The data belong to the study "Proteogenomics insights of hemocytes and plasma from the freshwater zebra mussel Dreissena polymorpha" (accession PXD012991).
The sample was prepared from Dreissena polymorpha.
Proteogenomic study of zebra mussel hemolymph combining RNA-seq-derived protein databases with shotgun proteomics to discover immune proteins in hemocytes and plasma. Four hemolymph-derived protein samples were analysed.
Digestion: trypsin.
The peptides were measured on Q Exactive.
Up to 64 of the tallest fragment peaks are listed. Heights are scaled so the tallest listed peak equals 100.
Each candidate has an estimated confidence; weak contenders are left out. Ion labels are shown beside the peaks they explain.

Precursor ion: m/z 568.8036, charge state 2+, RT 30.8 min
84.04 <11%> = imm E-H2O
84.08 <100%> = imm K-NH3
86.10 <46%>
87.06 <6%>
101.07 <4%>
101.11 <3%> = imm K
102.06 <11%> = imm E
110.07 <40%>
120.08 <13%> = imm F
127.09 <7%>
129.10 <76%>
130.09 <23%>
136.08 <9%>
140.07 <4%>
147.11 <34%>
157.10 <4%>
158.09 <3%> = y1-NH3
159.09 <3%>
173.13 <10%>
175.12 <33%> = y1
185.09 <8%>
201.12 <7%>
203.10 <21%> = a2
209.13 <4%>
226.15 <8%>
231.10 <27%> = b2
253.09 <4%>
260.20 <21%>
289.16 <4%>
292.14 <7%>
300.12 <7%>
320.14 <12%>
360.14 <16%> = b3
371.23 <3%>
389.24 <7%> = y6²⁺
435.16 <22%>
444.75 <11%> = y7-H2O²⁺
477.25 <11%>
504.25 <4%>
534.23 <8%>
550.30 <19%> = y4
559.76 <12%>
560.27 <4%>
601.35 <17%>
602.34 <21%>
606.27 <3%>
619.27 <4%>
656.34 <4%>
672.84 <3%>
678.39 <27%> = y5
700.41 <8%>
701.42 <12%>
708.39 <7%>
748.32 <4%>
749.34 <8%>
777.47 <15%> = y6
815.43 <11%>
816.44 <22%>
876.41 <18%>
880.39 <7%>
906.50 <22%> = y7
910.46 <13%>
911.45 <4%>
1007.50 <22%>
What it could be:
1. TEEVKEVFR (confidence 95%)
Molecular formula: C50H81N13O17; Theoretical neutral mass: 1135.5873 Da; Mass error: +4.7 ppm; Protein: Uncharacterized protein (DPMN_104521, A0A9D4K1R0); Location: 36-44; Measured neutral mass: 1135.593 Da